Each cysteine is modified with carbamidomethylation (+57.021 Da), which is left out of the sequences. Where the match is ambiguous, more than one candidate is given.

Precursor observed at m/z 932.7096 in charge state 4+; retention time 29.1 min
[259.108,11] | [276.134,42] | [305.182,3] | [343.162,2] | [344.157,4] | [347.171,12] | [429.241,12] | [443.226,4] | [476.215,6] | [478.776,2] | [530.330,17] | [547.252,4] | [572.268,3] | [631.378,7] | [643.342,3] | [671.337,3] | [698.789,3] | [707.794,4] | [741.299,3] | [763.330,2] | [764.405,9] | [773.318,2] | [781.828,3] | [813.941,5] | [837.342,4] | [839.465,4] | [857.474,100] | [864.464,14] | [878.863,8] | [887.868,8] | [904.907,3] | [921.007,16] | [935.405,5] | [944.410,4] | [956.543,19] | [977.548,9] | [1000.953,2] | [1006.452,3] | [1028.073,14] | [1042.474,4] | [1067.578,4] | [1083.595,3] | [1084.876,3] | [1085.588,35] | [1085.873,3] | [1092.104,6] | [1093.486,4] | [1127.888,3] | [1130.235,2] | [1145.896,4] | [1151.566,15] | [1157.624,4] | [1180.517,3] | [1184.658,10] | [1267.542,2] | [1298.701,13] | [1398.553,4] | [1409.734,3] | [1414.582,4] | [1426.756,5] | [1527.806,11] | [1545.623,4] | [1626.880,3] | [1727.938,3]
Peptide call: FQAEASEKDSSSM[+15.9949]MQTLLTVTQNVEVPETPKASK
Confidence: 99%
Other possibilities: nothing close
PTMs: oxidation on M13
Bond coverage: 26 of 33
Protein match: Melanoma-associated antigen D2 (MAGED2, Q9UNF1)
Location: 14-47
Neutral mass: 3726.809 Da
Stretches of unproven order: F1-Q2, S6-E7, K8-D9, P27-E28, P30-K31, A32-K34
Labelled peaks: 305.182 (y3); 530.330 (y5); 631.378 (y6); 857.474 (y8); 429.241 (y8++); 956.543 (y9); 478.776 (y9++); 1085.588 (y10); 1184.658 (y11); 1298.701 (y12); 1426.756 (y13); 1527.806 (y14); 764.405 (y14++); 1626.880 (y15); 813.941 (y15++); 864.464 (y16++); 921.007 (y17++); 977.548 (y18++); 1028.073 (y19++); 1092.104 (y20++); 1157.624 (y21++); 1084.876 (y30+++); 1127.888 (y31+++); 1151.566 (y32+++); 276.134 (b2); 347.171 (b3); 476.215 (b4); 547.252 (b5); 763.330 (b7); 1006.452 (b9); 1093.486 (b10); 1180.517 (b11); 1267.542 (b12); 1414.582 (b13); 707.794 (b13++); 1545.623 (b14); 773.318 (b14++); 837.342 (b15++); 887.868 (b16++); 944.410 (b17++); 1000.953 (b18++); 839.465 (y8-H2O); 1067.578 (y10-H2O); 1409.734 (y13-NH3); 1083.595 (y20-NH3++); 259.108 (b2-NH3); 698.789 (b13-H2O++); 878.863 (b16-H2O++); 935.405 (b17-H2O++); 1042.474 (b19-H2O++); 343.162 (int NVE); 344.157 (int TQN); 443.226 (int VTQN)

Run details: organism=Homo sapiens. Sample details: strain: HEK293T; material: cells; treatment: MAGED2 wild type bait; genotype: MAGED2 wild type. The digest was prepared with trypsin. Fragmentation was done with HCD.